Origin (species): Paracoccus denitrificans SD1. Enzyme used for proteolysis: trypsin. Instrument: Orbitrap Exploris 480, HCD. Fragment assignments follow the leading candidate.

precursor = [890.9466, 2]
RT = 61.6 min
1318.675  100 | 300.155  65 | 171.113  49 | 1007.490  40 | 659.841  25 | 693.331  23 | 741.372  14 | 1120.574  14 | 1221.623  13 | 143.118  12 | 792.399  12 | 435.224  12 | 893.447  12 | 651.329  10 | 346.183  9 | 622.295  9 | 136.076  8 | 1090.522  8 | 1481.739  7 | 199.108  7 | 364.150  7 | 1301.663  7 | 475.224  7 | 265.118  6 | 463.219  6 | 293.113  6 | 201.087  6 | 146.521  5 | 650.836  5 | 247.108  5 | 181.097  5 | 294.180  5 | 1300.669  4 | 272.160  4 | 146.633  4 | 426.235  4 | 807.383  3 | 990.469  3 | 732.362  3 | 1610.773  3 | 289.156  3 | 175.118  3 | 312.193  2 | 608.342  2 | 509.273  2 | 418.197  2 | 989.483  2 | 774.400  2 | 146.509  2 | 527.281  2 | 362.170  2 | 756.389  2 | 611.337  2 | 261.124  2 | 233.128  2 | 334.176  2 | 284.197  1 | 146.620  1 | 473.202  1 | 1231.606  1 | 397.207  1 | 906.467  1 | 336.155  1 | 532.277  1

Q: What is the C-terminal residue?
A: Arginine, i.e. R.

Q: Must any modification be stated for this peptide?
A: Nope.

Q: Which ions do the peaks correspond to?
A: 136.08 immonium Y; 143.12 a2; 171.11 b2; 175.12 y1; 181.10 int PT-H2O; 199.11 int PT; 201.09 int AE; 233.13 int YP-CO; 261.12 int YP; 265.12 int EY-CO; 272.16 a3; 293.11 int EY; 294.18 int PTI-H2O; 300.16 b3; 312.19 int PTI; 346.18 y3; 362.17 int YPT; 364.15 int AEY; 426.24 int PTIN; 435.22 a4; 463.22 b4; 475.22 y4; 527.28 int PTINT; 622.30 y5; 650.84 y12-H2O++; 651.33 y12-NH3++; 659.84 y12++; 693.33 y6; 732.36 y13-H2O++; 741.37 y13++; 756.39 b7-H2O; 774.40 b7; 792.40 y7; 893.45 y8; 990.47 y9-NH3; 1007.49 y9; 1120.57 y10; 1221.62 y11; 1300.67 y12-H2O; 1318.68 y12; 1481.74 y13; 1610.77 y14

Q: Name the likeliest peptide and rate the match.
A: VAEYPTINTVAFEGNR (99%)

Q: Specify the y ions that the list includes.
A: y1, y3, y4, y5, y6, y7, y8, y9, y10, y11, y12, y13 and y14.

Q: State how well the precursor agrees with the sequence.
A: Theory gives m/z 890.9469; the error is then -0.3 ppm.